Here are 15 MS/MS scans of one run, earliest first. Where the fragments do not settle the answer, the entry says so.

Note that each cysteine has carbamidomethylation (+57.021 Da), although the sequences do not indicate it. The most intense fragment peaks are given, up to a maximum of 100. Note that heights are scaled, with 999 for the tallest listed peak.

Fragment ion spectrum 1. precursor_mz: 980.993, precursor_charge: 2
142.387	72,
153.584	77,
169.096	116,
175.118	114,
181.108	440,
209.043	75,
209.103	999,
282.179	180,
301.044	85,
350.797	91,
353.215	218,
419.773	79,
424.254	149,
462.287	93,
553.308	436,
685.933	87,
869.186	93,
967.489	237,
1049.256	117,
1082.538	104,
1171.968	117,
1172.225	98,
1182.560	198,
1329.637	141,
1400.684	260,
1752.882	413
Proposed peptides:
- HAPALAAFTNPTTN(+0.98)SYKR - high, 90%
Interpreted peaks: 169.096 (internal-AP); 175.118 (y_1); 181.108 (a_2); 209.103 (b_2); 282.179 (internal-PAL); 353.215 (internal-APAL); 424.254 (internal-PALAA); 553.308 (y_4); 967.489 (y_8); 1182.560 (y_10); 1329.637 (y_11); 1400.684 (y_12); 1752.882 (y_16)

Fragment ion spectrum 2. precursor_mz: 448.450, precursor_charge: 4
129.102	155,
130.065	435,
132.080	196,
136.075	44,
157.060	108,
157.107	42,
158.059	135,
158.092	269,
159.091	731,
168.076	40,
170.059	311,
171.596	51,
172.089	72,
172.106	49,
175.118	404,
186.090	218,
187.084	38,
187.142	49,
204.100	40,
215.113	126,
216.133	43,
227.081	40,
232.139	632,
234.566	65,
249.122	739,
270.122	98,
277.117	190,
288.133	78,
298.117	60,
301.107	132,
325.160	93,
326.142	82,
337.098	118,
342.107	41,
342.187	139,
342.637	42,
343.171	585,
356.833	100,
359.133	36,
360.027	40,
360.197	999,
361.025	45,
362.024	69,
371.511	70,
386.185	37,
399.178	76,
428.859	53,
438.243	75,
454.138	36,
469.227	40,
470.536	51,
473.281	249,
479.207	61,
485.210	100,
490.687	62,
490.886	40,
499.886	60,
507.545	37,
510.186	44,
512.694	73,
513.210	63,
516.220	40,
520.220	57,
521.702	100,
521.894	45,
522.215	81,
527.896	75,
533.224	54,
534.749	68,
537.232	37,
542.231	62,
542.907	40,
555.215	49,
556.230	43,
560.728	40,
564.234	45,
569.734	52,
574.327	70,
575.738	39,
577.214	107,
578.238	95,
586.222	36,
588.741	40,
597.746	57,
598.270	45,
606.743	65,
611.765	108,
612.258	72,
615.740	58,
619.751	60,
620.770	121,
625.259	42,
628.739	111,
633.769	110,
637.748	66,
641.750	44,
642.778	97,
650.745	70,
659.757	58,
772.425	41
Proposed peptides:
- FEWGDMSKPTTLQGR + a calcium ion in place of two protons (+37.947 Da) (site open) - high, 90%
Interpreted peaks: 157.107 (y_1-H2O); 158.092 (y_1-NH3); 159.091 (imm. W); 172.089 (y_3-NH3^2+); 175.118 (y_1); 215.113 (y_2-NH3); 216.133 (internal-SK); 232.139 (y_2); 249.122 (a_2); 277.117 (b_2); 342.187 (y_3-H2O); 343.171 (y_3-NH3); 360.197 (y_3); 473.281 (y_4); 510.186 (b_8^2+); 520.220 (b_4); 574.327 (y_5); 650.745 (b_11-H2O^2+); 659.757 (b_11^2+); 772.425 (y_7)

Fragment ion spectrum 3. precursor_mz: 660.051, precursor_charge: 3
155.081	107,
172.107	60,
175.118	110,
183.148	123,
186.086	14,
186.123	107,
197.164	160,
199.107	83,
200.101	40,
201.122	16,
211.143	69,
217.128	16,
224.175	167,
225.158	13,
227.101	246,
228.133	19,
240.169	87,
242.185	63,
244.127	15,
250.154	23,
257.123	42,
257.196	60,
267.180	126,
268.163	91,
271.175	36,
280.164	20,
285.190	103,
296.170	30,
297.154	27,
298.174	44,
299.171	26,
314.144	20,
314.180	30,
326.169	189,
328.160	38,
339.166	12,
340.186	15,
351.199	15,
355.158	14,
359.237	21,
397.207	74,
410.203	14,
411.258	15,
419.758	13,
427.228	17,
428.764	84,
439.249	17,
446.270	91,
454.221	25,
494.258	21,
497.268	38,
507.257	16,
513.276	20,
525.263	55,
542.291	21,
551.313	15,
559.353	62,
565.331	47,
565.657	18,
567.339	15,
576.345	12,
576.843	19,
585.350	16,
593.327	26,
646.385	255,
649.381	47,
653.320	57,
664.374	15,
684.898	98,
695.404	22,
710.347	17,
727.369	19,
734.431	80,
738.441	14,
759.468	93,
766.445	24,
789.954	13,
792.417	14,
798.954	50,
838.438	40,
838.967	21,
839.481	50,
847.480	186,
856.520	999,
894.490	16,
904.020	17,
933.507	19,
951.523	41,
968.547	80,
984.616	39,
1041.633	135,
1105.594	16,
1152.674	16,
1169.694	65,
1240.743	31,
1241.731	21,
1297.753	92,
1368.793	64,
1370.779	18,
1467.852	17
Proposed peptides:
- (+43.01)-KLPEVAGAQGKPLSISALR - high, 90%
Interpreted peaks: 172.107 (b_1); 175.118 (y_1); 183.148 (internal-LP-CO); 186.086 (internal-QG); 186.123 (internal-GK); 199.107 (internal-PE-CO); 200.101 (internal-AQ); 201.122 (internal-LS); 211.143 (internal-LP); 227.101 (internal-PE); 228.133 (internal-VAG); 257.123 (internal-GAQ); 257.196 (a_2); 267.180 (b_2-H2O); 268.163 (b_2-NH3); 271.175 (y_2-NH3); 280.164 (internal-PLS-H2O); 285.190 (b_2); 298.174 (internal-PLS); 299.171 (internal-VAGA); 314.144 (internal-GAQG); 314.180 (internal-QGK); 326.169 (internal-PEV); 328.160 (internal-AGAQ); 340.186 (internal-LPE); 359.237 (y_3); 397.207 (internal-PEVA); 411.258 (internal-PLSI); 419.758 (y_8-H2O^2+); 428.764 (y_8^2+); 439.249 (internal-LPEV); 446.270 (y_4); 494.258 (b_4-NH3); 525.263 (internal-PEVAGA); 559.353 (y_5); 576.345 (y_11-H2O^2+); 576.843 (y_11-NH3^2+); 585.350 (y_11^2+); 593.327 (b_5-NH3); 646.385 (y_6); 649.381 (y_13^2+); 684.898 (y_14^2+); 734.431 (y_15^2+); 759.468 (y_7); 789.954 (y_16-H2O^2+); 792.417 (b_8-NH3); 798.954 (y_16^2+); 838.967 (y_17-NH3^2+); 847.480 (y_17^2+); 856.520 (y_8); 904.020 (y_18^2+); 984.616 (y_9); 1041.633 (y_10); 1105.594 (b_11-NH3); 1152.674 (y_11-NH3); 1169.694 (y_11); 1297.753 (y_13); 1368.793 (y_14); 1467.852 (y_15)

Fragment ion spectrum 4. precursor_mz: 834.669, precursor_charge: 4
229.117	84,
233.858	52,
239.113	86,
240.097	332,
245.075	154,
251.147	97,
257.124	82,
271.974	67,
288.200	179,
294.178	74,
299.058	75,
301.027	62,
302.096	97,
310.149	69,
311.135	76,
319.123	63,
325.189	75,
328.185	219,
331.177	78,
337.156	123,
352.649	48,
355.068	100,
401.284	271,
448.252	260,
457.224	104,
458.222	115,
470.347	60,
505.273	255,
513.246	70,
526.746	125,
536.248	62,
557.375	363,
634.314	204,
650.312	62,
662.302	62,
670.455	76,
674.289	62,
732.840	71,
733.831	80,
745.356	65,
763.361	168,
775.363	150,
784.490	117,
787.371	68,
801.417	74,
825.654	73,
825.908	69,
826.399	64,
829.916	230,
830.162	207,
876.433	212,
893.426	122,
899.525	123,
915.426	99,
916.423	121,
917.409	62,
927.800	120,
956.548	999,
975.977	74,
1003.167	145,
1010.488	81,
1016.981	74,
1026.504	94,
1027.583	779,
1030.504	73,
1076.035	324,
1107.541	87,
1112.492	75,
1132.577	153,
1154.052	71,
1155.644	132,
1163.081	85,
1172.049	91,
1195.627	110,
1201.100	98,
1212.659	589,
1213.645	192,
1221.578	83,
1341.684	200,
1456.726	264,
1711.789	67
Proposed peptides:
- QQAPEHLEHLTVQRPWGSYTVLEEGPGFK with an M+2 precursor - high, 90%
Interpreted peaks: 239.113 (b_2-H2O); 240.097 (b_2-NH3); 257.124 (b_2); 294.178 (y_2); 310.149 (b_3-H2O); 311.135 (b_3-NH3); 337.156 (b_6-H2O^2+); 448.252 (y_4); 458.222 (b_8-H2O^2+); 505.273 (y_5); 526.746 (b_9-H2O^2+); 536.248 (b_5-H2O); 634.314 (y_6); 674.289 (b_6-NH3); 745.356 (y_7-H2O); 763.361 (y_7); 787.371 (b_7-NH3); 825.908 (b_14-NH3^2+); 829.916 (parent-NH3^4+); 830.162 (parent-NH3^4+ iso1); 876.433 (y_8); 915.426 (b_8-H2O); 916.423 (b_8-H2O iso1); 975.977 (y_17^2+); 1026.504 (y_27^3+); 1076.035 (y_19^2+); 1132.577 (y_20^2+); 1201.100 (y_21^2+)

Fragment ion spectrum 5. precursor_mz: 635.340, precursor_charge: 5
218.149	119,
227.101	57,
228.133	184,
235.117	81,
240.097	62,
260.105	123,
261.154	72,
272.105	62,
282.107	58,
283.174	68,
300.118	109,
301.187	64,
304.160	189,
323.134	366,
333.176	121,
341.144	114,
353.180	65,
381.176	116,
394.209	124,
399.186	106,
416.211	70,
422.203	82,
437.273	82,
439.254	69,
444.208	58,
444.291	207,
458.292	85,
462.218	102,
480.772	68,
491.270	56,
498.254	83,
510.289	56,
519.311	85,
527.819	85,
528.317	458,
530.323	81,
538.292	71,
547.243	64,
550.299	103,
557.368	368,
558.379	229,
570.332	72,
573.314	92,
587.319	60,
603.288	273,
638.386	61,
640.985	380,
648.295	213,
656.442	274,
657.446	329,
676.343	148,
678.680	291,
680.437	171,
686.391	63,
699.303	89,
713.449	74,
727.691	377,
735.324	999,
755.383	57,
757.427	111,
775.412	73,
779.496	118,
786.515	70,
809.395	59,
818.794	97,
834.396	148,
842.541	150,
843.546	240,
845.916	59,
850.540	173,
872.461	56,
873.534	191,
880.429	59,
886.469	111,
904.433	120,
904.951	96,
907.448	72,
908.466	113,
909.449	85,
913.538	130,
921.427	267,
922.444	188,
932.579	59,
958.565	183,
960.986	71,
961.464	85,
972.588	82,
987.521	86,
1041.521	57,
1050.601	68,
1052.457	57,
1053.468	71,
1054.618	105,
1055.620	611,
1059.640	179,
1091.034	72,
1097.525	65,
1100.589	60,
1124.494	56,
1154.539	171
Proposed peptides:
- EGATVVCTLTGHGLKDADTAISVSTKPLTVK with an M+3 precursor - low, 60%
Interpreted peaks: 240.097 (b_3-H2O); 341.144 (b_4-H2O); 437.273 (y_8^2+); 530.323 (y_10^2+); 557.368 (y_5); 699.303 (b_7-H2O); 757.427 (y_15-NH3^2+); 786.515 (y_7); 873.534 (y_8); 904.433 (b_18-H2O^2+); 1059.640 (y_10); 1091.034 (b_22-NH3^2+)

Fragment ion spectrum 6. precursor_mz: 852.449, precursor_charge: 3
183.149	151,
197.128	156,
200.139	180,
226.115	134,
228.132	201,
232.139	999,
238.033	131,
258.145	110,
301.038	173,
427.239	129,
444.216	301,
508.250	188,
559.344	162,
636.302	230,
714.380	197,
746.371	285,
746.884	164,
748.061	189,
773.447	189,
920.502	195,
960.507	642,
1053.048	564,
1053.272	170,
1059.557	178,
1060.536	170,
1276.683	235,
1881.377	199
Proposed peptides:
- ALEHGQPAAGDRPVPLEFLLPN(+0.98)GR - low, 60%
Interpreted peaks: 197.128 (internal-PV); 226.115 (b_4^2+); 232.139 (y_2); 444.216 (y_4); 508.250 (b_5); 636.302 (b_6); 960.507 (y_18^2+); 1053.048 (y_20^2+); 1059.557 (y_9)

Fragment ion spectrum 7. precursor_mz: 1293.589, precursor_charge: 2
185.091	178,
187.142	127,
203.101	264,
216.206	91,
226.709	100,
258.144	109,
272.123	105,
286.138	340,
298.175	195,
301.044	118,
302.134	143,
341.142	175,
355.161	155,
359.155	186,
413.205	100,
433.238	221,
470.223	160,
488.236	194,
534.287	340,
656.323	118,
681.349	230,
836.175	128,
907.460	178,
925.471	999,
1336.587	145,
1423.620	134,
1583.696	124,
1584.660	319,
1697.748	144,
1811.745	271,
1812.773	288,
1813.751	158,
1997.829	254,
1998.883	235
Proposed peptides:
- TTIGDVSVDICSNCHPFFTGTQK with an M+2 precursor - moderate, 65%
- TTIGDVSVDICSN(+0.98)CHPFFTGTQK with an M+1 precursor - very low, 25%
Deamidation and a 13C precursor both add about 1 Da.
Interpreted peaks (first sequence): 185.091 (b_2-H2O); 203.101 (b_2); 258.144 (y_2-NH3); 272.123 (internal-GDV); 286.138 (internal-IGD); 298.175 (b_3-H2O); 302.134 (internal-DVS); 359.155 (internal-GDVS); 433.238 (y_4); 470.223 (b_5-H2O); 488.236 (b_5); 534.287 (y_5); 656.323 (b_7-H2O); 681.349 (y_6); 907.460 (y_8-H2O); 925.471 (y_8); 1336.587 (y_11); 1423.620 (y_12); 1583.696 (y_13); 1811.745 (y_15)

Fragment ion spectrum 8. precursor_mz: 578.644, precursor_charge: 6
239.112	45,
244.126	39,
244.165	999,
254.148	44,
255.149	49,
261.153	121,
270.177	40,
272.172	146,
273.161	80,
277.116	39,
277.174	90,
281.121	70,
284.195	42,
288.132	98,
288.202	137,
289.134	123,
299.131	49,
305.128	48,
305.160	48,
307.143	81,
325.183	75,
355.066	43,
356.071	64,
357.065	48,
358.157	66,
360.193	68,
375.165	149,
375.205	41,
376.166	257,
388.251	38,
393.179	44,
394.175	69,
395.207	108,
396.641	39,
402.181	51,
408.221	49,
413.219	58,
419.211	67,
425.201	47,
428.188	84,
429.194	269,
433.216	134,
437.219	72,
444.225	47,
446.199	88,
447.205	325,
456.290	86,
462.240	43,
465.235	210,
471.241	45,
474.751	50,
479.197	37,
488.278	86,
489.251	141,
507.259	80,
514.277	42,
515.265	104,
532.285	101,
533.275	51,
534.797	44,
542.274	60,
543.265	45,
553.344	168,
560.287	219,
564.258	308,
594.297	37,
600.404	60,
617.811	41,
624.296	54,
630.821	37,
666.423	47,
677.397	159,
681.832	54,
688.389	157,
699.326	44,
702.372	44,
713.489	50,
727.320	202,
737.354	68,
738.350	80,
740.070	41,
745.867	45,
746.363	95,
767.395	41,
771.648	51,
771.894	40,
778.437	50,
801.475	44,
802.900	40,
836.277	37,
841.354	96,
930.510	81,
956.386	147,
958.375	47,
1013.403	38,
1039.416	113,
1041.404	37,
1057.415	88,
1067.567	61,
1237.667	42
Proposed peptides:
- VLAVANTHTVQDLHEAHAIAHGLHEISLAELR with an M+1 precursor - high, 85%
Interpreted peaks: 284.195 (b_3); 288.202 (y_2); 395.207 (b_8-NH3^2+); 471.241 (y_4-NH3); 488.278 (y_4); 688.389 (y_6); 801.475 (y_7); 930.510 (y_8); 1067.567 (y_9); 1237.667 (y_11)

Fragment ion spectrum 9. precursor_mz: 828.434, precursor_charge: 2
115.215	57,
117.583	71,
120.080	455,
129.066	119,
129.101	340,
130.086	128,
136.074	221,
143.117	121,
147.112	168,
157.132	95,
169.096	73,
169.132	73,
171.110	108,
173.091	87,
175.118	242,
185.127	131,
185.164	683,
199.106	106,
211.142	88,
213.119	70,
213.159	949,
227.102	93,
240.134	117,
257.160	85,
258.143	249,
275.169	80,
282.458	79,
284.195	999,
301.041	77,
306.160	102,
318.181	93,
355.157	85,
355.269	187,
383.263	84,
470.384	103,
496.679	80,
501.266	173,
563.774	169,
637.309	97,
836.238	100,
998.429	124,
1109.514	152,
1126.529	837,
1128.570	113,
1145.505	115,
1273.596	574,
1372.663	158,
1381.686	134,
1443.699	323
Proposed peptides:
- VLAVFPEYLTPEQK, carrying a sodium ion in place of a proton (+21.982 Da) at an undetermined site - high, 90%
Interpreted peaks: 120.080 (imm. F); 129.101 (y_1-H2O); 130.086 (y_1-NH3); 136.074 (imm. Y); 143.117 (internal-AV-CO); 147.112 (y_1); 157.132 (internal-LA-CO); 171.110 (internal-AV); 185.127 (internal-LA); 185.164 (a_2); 199.106 (internal-TP); 213.159 (b_2); 227.102 (internal-PE); 257.160 (y_2-H2O); 258.143 (y_2-NH3); 275.169 (y_2); 284.195 (b_3); 318.181 (internal-AVF); 355.157 (internal-PEQ); 355.269 (a_4); 383.263 (b_4); 501.266 (y_4); 563.774 (y_9^2+); 637.309 (y_10^2+); 1109.514 (y_9-NH3); 1126.529 (y_9); 1273.596 (y_10); 1372.663 (y_11); 1381.686 (b_12); 1443.699 (y_12)

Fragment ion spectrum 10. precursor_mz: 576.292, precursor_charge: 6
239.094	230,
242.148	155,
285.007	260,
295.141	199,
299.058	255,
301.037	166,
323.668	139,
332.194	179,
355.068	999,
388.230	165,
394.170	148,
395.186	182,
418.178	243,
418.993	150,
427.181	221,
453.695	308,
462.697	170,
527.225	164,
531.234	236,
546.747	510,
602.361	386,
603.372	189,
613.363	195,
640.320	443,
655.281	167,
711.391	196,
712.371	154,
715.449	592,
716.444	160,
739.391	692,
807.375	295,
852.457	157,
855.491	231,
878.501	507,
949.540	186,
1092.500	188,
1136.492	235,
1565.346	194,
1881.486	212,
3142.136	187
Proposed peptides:
- AYHEHGASAVSVLTDKEFFQGDLAYLADIKR with an M+1 precursor - low, 60%
Interpreted peaks: 418.178 (b_8-H2O^2+); 427.181 (b_8^2+); 453.695 (b_9-H2O^2+); 462.697 (b_9^2+); 546.747 (b_11-H2O^2+); 602.361 (y_5); 715.449 (y_6); 878.501 (y_7); 949.540 (y_8); 1092.500 (b_11-H2O)

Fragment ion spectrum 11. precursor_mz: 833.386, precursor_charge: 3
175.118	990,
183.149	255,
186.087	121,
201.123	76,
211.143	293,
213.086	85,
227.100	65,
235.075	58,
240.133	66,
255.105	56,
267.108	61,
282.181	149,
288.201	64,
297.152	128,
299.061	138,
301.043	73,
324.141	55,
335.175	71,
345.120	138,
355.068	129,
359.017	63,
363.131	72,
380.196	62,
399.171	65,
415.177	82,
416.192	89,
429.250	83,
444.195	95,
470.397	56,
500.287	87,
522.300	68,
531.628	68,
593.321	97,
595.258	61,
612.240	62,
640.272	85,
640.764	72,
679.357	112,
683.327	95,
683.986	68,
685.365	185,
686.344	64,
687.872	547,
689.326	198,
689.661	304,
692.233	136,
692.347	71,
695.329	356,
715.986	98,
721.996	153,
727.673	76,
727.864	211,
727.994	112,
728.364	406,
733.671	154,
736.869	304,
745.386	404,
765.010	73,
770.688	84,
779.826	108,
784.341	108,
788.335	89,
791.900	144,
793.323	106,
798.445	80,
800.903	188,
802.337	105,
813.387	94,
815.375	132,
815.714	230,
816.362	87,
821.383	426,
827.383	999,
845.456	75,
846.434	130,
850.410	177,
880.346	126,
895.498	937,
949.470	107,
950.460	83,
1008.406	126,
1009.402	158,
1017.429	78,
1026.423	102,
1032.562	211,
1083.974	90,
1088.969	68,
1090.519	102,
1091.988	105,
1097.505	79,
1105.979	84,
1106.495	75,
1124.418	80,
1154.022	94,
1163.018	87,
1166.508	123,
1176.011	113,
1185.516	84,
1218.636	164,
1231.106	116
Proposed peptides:
- IGEDGLWAEDRWHPLYYAIR, carrying a calcium ion in place of two protons (+37.947 Da) at an undetermined site - high, 90%
Interpreted peaks: 175.118 (y_1); 288.201 (y_2); 522.300 (y_4); 640.764 (b_11^2+); 679.357 (y_10-NH3^2+); 685.365 (y_5); 687.872 (y_10^2+); 736.869 (y_11-NH3^2+); 745.386 (y_11^2+); 793.323 (b_13-H2O^2+); 798.445 (y_6); 800.903 (y_12-H2O^2+); 802.337 (b_13^2+); 827.383 (parent-H2O^3+); 880.346 (b_8); 895.498 (y_7); 1009.402 (b_9); 1032.562 (y_8); 1105.979 (b_18^2+); 1124.418 (b_10); 1154.022 (b_19-NH3^2+); 1218.636 (y_9)

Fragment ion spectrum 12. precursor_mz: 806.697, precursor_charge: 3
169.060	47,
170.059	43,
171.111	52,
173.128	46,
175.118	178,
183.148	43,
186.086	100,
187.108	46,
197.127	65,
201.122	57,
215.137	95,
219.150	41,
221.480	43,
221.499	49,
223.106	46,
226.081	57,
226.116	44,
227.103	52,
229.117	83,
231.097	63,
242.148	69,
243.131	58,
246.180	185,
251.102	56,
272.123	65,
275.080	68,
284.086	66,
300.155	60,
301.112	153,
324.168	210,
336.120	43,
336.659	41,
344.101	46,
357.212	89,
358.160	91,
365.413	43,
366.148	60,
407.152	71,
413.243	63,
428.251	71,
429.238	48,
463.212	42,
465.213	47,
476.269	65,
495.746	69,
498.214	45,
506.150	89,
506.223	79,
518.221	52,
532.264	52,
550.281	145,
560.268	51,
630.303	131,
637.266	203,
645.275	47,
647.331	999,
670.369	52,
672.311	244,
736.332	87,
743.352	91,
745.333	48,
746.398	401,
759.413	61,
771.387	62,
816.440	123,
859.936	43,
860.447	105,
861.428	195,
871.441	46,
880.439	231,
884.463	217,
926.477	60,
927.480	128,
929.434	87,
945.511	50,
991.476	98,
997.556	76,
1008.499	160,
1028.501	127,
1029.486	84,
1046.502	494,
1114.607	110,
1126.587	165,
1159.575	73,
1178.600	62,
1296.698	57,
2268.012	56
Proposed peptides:
- VGDYAM(+15.99)VGGCCAIGQDVPPFMR with an M+2 precursor - high, 90%
Interpreted peaks: 175.118 (y_1); 242.148 (internal-AIG); 272.123 (b_3); 275.080 (internal-GGC); 301.112 (internal-GQD); 324.168 (y_5^2+); 336.120 (internal-GDY); 407.152 (internal-GDYA); 506.223 (b_5); 532.264 (y_4-H2O); 550.281 (y_4); 630.303 (y_5-NH3); 647.331 (y_5); 746.398 (y_6); 861.428 (y_7); 1028.501 (y_9-H2O); 1029.486 (y_9-NH3); 1046.502 (y_9); 1159.575 (y_10)

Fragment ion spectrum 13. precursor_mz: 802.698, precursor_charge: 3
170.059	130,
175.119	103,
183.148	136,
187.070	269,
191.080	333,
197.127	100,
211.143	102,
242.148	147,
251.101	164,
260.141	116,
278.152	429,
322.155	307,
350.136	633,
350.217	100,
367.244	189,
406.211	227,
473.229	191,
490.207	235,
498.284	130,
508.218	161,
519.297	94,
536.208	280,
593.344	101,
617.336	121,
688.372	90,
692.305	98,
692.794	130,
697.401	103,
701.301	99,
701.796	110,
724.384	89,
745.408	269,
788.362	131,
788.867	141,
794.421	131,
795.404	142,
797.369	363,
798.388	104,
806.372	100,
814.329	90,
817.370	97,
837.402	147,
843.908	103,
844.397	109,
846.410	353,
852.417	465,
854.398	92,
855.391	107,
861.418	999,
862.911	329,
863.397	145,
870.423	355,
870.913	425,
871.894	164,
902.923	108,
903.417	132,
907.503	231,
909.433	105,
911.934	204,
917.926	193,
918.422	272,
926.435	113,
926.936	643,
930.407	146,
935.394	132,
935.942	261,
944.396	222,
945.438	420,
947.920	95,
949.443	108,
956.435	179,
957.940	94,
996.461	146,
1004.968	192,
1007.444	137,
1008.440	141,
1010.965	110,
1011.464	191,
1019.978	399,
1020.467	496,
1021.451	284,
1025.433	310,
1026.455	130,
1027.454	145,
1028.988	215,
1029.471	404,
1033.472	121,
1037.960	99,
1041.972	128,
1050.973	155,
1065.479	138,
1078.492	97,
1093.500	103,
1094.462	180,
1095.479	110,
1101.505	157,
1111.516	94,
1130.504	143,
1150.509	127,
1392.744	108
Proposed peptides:
- ADYWMPLRPESDGALFLGAMK with a calcium ion in place of two protons (+37.947 Da) (unlocalised) - high, 90%
Interpreted peaks: 187.070 (b_2); 242.148 (internal-GAL); 260.141 (y_2-H2O); 278.152 (y_2); 350.136 (b_3); 367.244 (internal-PLR); 406.211 (y_4); 498.284 (internal-MPLR); 508.218 (a_4); 519.297 (y_5); 536.208 (b_4); 692.794 (b_11^2+); 814.329 (b_14^2+); 861.418 (y_16-H2O^2+); 870.423 (y_16^2+); 907.503 (y_9); 926.936 (y_17-H2O^2+); 935.394 (b_16-H2O^2+); 935.942 (y_17^2+); 944.396 (b_16^2+); 1019.978 (y_18-H2O^2+); 1020.467 (b_18-H2O^2+); 1028.988 (y_18^2+); 1029.471 (b_18^2+); 1033.472 (b_8); 1101.505 (y_19-H2O^2+); 1130.504 (b_20^2+)

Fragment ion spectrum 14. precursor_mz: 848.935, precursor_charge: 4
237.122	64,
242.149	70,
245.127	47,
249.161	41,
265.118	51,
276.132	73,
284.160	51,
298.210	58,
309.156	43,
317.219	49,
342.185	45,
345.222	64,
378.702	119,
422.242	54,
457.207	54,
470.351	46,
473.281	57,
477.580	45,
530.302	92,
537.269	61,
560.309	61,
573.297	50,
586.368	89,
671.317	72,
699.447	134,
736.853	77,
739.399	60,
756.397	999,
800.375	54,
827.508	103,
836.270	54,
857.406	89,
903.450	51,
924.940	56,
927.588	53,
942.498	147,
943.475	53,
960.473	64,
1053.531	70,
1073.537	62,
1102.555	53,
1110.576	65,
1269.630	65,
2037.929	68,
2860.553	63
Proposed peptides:
- LMNTLKQEDGLNDLSATVTYLQSVPEVNAAR with an M+2 precursor - low, 60%
Interpreted peaks: 237.122 (internal-TY-CO); 242.149 (internal-LQ); 265.118 (internal-TY); 284.160 (internal-SVP); 378.702 (y_7^2+); 530.302 (y_5); 537.269 (b_9^2+); 736.853 (b_13^2+); 756.397 (y_7); 942.498 (y_9); 1053.531 (y_10-NH3)

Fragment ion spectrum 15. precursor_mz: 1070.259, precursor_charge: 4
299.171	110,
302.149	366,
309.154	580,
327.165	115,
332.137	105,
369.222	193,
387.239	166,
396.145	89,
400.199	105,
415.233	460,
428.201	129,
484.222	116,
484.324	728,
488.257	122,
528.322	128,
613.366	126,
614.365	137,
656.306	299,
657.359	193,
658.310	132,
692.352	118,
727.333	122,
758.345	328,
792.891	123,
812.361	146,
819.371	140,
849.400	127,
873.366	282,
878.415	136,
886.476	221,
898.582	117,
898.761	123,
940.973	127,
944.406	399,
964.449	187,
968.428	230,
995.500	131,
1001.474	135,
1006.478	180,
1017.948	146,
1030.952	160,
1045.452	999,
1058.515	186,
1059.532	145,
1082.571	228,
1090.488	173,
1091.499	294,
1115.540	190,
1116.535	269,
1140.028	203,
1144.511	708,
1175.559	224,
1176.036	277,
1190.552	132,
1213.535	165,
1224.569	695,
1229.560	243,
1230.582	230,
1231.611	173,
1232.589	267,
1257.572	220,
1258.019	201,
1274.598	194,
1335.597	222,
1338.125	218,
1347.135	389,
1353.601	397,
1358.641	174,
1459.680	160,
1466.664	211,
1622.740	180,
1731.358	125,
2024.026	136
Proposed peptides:
- ACELAASHNQHLFDTLYHAVALTEPGATLVTADEQYYR with an M+2 precursor - high, 85%
Interpreted peaks: 327.165 (internal-PGAT); 484.222 (y_3-NH3); 727.333 (b_19^3+); 758.345 (y_5); 873.366 (y_6); 944.406 (y_7); 1045.452 (y_8); 1090.488 (b_19^2+); 1140.028 (b_20^2+); 1144.511 (y_9); 1175.559 (b_21^2+); 1338.125 (b_24-H2O^2+); 1347.135 (b_24^2+); 1358.641 (y_11); 1459.680 (b_27^2+)

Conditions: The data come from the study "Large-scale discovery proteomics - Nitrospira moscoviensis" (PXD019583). Sampled organism(s): Nitrospira moscoviensis. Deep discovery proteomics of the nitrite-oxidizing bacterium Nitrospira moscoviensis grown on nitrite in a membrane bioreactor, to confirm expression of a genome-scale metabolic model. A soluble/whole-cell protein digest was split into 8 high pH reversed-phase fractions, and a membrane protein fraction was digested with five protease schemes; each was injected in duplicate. Conditions of this sample: run type: fraction series; strain: M-1; genome: NZ_CP011801.1; material: cells; medium: NOB mineral salts medium with nitrite; setting: membrane bioreactor, steady state; extract: soluble protein fraction, high pH reversed-phase fractionated; fraction: high pH fraction 6. Protein cleavage by trypsin. MS instrument: Q Exactive.